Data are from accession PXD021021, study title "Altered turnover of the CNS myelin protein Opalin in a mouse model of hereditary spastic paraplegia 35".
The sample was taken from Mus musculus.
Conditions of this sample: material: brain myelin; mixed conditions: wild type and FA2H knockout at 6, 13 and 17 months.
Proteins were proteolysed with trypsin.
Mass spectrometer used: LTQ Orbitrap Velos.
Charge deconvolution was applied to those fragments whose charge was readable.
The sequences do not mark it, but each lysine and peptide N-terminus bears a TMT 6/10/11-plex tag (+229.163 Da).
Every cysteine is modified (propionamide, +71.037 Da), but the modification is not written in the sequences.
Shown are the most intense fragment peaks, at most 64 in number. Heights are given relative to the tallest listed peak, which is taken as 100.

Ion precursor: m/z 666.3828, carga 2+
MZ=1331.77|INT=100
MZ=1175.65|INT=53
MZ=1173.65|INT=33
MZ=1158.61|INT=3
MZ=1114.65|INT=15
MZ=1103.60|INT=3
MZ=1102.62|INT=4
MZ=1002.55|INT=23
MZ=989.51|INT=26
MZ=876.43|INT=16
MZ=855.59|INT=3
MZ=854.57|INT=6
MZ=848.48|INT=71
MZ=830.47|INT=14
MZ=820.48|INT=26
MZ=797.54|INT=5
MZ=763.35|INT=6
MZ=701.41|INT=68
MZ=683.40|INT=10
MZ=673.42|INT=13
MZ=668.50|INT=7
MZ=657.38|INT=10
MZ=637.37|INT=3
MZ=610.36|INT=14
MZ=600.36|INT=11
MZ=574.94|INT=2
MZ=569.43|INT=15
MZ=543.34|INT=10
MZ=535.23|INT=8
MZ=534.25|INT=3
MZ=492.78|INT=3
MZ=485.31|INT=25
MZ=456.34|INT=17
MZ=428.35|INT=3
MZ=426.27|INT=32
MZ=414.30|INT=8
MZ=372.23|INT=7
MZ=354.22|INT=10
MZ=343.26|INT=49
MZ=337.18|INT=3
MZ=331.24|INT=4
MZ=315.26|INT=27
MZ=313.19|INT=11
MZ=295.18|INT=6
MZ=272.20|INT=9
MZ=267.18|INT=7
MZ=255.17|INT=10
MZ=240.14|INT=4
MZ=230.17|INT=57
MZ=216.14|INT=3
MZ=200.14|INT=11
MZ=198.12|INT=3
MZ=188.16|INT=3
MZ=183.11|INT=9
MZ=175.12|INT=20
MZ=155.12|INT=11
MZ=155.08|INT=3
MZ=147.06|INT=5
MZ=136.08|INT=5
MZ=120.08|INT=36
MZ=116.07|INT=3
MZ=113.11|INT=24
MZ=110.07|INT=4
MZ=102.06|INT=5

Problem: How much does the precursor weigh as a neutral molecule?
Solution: 1330.751 Da, i.e. (m/z − 1.00728) × 2.

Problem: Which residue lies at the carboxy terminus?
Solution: R, that is, arginine.

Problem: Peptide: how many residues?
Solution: The peptide has 9 residues.

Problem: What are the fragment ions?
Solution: 1331.77 prec | 230.17 whole tag | 343.26 b1 | 315.26 a1 | 989.51 y8 | 175.12 y1 | 456.34 b2 | 876.43 y7 | 569.43 b3 | 657.38 prec-H2O++ | 535.23 y4 | 668.50 b4 | 763.35 y6 | 854.57 b6 | 797.54 b5 | 102.06 imm E | 428.35 a2

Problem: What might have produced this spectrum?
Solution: LIIVEGCQ[Deamidated]R [99%]

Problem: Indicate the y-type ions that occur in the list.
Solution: y1, y4, y6, y7 and y8.